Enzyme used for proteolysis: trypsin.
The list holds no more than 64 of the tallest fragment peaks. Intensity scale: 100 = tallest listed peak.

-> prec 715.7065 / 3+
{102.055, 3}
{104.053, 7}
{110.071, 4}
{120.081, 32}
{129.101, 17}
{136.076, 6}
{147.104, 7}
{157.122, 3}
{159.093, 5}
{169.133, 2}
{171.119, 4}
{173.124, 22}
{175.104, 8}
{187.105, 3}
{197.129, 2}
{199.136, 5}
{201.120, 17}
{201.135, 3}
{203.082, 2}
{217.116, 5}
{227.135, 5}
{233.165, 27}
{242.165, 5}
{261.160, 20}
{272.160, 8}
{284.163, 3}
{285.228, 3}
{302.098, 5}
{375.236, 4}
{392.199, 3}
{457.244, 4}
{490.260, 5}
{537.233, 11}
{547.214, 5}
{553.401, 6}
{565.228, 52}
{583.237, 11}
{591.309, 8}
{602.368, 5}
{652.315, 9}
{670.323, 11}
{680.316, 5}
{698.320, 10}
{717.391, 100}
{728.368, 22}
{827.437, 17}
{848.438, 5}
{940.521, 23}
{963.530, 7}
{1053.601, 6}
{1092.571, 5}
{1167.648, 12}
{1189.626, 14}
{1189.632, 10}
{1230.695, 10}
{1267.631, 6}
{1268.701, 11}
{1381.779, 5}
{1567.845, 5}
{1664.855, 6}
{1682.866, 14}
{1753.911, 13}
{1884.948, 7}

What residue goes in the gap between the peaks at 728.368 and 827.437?
Spacing 99.069 -> valine (V), residue mass 99.068.

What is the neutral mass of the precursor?
The value is 2144.098 Da, the product of (m/z − 1.00728) and 3.

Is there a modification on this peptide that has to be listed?
Yes. On the peptide: deamidation on N5.

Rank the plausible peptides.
{"FLMAN[+0.9840]GELTNILVHTDVTR": "95%"}

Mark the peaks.
| m/z | ion |
|---|---|
| 375.24 | y(3) |
| 490.26 | y(4) |
| 591.31 | y(5) |
| 728.37 | y(6) |
| 827.44 | y(7) |
| 940.52 | y(8) |
| 1053.60 | y(9) |
| 1167.65 | y(10) |
| 1268.70 | y(11) |
| 1381.78 | y(12) |
| 1567.85 | y(14) |
| 1682.87 | y(15) |
| 1753.91 | y(16) |
| 1884.95 | y(17) |
| 261.16 | b(2) |
| 392.20 | b(3) |
| 1664.86 | y(15)-H2O |
| 233.17 | a(2) |
| 302.10 | internal N[+0.9840]GE |
| 102.06 | immonium E |
| 104.05 | immonium M |
| 110.07 | immonium H |
| 120.08 | immonium F |